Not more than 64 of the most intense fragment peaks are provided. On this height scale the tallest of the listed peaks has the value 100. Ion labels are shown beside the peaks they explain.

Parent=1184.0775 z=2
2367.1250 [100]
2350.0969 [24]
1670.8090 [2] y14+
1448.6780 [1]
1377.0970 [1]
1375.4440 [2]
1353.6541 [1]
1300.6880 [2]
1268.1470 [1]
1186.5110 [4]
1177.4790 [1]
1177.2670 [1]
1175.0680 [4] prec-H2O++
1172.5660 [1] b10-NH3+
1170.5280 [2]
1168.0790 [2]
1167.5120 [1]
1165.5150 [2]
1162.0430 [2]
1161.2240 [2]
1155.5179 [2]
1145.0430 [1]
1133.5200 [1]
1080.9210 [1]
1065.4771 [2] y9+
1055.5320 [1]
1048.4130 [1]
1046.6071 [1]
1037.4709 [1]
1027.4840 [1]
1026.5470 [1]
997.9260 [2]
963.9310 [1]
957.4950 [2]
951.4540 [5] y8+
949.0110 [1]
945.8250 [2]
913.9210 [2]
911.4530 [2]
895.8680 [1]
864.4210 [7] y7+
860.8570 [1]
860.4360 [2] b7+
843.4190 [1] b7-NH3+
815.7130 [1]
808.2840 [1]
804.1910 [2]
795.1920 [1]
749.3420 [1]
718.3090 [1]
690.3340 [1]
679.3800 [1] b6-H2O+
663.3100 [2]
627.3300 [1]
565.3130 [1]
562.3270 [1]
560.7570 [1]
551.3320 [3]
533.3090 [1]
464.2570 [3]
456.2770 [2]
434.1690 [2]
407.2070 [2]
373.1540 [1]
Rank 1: QLLNVEYNSQLNSPATQEYR
Reliability: 85%
Alternatives: none close
Modifications: none | Molecular formula: C102H159N29O36 | Precursor error: -4.1 ppm | Cleavages seen: 5 of 19 | Protein: Transmembrane protease serine 11D (TMPRSS11D, O60235) | Residues: 55-74 | Organism: Homo sapiens | Observed mass: 2366.140 Da | Residues the ladder does not order: Q1-E6, N8-L11, P14-R20

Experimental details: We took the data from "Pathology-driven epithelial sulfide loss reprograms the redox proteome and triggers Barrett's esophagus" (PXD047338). Biological source: Homo sapiens. Sample details: material: esophageal biopsy. Enzyme: trypsin. Note that the instrument was timsTOF Pro 2.